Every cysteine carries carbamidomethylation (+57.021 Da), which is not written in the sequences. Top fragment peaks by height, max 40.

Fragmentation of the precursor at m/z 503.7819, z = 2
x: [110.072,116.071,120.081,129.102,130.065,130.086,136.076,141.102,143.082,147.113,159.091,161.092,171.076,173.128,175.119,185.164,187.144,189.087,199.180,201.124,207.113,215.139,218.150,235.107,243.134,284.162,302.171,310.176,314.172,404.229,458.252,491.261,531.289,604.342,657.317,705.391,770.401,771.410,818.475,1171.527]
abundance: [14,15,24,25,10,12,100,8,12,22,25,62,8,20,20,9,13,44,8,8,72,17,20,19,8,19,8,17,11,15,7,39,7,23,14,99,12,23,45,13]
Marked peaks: 147.113 y1 +K, 218.150 y2 +A, 404.229 y3 +W, 491.261 y4 +S, 604.342 y5 +L, 705.391 y6 +T, 818.475 y7 +I, 189.087 b2 +TS, 302.171 b3 +I, 129.102 y1-H2O, 130.086 y1-NH3, 201.124 y2-NH3, 171.076 b2-H2O, 284.162 b3-H2O, 771.410 b7-H2O, 161.092 a2, 187.144 internal IT-CO, 215.139 internal IT, 159.091 W immonium
Best hit: TSITLSWAK - confident
Modifications: none
Chemical formula: C46H75N11O14
Precursor mass error: -0.2 ppm
Bond coverage: 7 of 8
Protein match: Titin isoform X1 (ttn.2, A0AC58GHF7)
Location: 17204-17212
Precursor neutral mass: 1005.549 Da

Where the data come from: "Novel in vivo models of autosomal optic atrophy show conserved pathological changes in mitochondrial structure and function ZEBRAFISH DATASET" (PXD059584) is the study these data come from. The sample under study is from Danio rerio. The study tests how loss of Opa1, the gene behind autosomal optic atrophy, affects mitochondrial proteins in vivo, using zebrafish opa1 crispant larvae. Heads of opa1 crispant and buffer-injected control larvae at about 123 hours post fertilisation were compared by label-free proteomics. Sample conditions: material: larval heads. The proteins were cleaved with trypsin. Data were collected on Q Exactive. Fragment peaks have been charge-reduced to 1+ wherever their charge could be determined.